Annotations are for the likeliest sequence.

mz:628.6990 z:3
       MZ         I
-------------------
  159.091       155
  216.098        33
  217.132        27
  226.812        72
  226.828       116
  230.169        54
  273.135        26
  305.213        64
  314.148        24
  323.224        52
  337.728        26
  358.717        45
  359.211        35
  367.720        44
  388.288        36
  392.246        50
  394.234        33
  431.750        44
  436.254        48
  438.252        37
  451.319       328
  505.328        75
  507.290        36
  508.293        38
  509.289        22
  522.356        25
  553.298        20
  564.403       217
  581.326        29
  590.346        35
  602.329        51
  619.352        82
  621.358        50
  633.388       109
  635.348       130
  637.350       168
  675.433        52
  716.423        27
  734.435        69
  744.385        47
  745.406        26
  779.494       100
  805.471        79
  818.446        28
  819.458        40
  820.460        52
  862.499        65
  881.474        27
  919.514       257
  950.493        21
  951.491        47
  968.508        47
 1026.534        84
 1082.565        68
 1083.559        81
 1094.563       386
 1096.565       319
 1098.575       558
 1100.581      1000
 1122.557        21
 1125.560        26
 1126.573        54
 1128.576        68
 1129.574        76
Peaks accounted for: y1+ +K(tmtpro) (451.319), y2+ +I (564.403), y4+ +SQ (779.494), b1+ +(tmtpro)-S (392.246), b2+ +I (505.328), b3+ +Q (633.388), b4+ +T (734.435), b5+ +A (805.471), b6+ +G (862.499), b7+ +G (919.514), y3-NH3+ (675.433), b4-H2O+ (716.423), W immonium (159.091), intact tag (305.213)
First choice: (tmtpro)-SIQTAGGWSQIK(tmtpro) (0.99)
PTMs: a TMTpro tag on the N-terminus and a TMTpro tag on K12
Theoretical neutral mass: 1883.0762 Da
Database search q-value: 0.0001
Source protein: Putative periplasmic protein YcbB (ycbB, Q6MNQ8)
Location: 211-222
Measured neutral mass: 1883.075 Da
Stretches of unproven order: S9-Q10

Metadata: The sample was sourced from Bdellovibrio bacteriovorus HD100. The digestion used trypsin. Mass spectrometer: Orbitrap Fusion Lumos.